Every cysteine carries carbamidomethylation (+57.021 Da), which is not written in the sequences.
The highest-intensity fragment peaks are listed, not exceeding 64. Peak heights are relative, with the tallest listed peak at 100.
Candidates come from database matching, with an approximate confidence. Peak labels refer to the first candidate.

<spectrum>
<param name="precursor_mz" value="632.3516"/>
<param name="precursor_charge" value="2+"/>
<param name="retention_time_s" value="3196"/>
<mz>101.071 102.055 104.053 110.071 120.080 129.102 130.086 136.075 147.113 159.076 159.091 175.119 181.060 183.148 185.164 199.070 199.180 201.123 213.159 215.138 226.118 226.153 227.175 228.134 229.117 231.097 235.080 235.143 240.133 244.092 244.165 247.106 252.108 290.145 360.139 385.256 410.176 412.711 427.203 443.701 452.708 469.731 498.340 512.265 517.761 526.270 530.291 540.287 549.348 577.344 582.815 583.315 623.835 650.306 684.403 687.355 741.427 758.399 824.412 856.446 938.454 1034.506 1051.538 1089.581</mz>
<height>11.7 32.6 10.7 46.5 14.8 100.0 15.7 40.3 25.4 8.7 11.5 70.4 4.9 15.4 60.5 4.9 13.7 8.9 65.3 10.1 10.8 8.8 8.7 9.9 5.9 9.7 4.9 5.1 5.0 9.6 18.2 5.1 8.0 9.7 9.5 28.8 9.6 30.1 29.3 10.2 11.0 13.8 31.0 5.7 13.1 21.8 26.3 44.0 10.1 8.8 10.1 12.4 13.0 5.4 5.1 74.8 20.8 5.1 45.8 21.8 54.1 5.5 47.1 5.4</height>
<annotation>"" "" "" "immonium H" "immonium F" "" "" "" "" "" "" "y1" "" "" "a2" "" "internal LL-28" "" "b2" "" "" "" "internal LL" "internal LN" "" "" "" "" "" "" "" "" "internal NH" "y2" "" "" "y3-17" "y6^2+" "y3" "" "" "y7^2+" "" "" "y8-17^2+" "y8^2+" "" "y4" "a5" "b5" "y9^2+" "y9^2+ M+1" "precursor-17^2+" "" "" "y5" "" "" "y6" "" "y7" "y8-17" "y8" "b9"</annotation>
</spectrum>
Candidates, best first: {"VLLNHFIHDR": "99%"}
Molecular formula: C58H90N18O14; Monoisotopic mass: 1262.6884 Da; Matched intensity: 57%; Bond coverage: 9 of 9; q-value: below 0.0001; Protein: BAX (MEDL_7787, A0A8S3Q714); Organism: Mytilus edulis; Measured neutral mass: 1262.689 Da

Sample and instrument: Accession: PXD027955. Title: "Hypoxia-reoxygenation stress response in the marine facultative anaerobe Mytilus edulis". The sample comes from Mytilus edulis. Recorded for this sample: material: digestive gland mitochondria; extract: phosphoprotein enrichment; treatment: hypoxia-reoxygenation (10 min anoxia, 15 min reoxygenation). Cleaved with trypsin. Instrument | Q Exactive.